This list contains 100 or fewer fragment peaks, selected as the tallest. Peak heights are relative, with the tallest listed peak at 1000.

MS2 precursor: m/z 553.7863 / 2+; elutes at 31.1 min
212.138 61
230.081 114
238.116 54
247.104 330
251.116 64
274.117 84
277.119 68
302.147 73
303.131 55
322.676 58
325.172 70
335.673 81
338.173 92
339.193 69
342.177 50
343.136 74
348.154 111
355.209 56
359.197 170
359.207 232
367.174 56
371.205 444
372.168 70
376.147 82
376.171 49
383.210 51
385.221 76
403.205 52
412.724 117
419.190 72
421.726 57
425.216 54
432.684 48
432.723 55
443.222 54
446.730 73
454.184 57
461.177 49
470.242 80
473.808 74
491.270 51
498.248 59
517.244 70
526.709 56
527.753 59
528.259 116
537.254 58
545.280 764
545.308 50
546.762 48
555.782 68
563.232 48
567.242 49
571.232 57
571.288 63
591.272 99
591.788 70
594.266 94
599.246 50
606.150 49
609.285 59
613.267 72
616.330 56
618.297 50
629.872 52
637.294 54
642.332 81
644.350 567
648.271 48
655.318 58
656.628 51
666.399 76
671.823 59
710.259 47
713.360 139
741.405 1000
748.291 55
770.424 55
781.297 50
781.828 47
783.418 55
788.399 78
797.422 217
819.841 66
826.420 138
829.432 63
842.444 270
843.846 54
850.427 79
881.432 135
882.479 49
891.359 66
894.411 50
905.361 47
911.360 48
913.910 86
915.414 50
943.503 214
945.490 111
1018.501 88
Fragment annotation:
- 359.207: y3 +SPR
- 545.280: y4 +W
- 644.350: y5 +V
- 322.676: y5++
- 741.405: y6 +P
- 371.205: y6++
- 842.444: y7 +T
- 421.726: y7++
- 943.503: y8 +T
- 342.177: y3-NH3
- 528.259: y4-NH3
- 412.724: y7-H2O++
- 247.104: b2-H2O
- 348.154: b3-H2O
- 338.173: a3
- 274.117: int(WS)
- 383.210: int(PVW)
- 470.242: int(PVWS)
Possible peptides:
1) YTTPVWSPR - high, 99%
Chemical formula: C52H75N13O14
Precursor mass error: +2.2 ppm
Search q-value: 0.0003
From protein: Tol-Pal system protein TolB (tolB, Q9A3H4)
Observed mass: 1105.558 Da
Stretches of unproven order: S7-R9

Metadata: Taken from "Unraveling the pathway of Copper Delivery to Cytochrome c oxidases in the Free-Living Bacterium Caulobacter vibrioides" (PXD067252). The sample is from Caulobacter vibrioides NA1000. Digestion was done with trypsin. Mass spectrometer used: timsTOF Pro.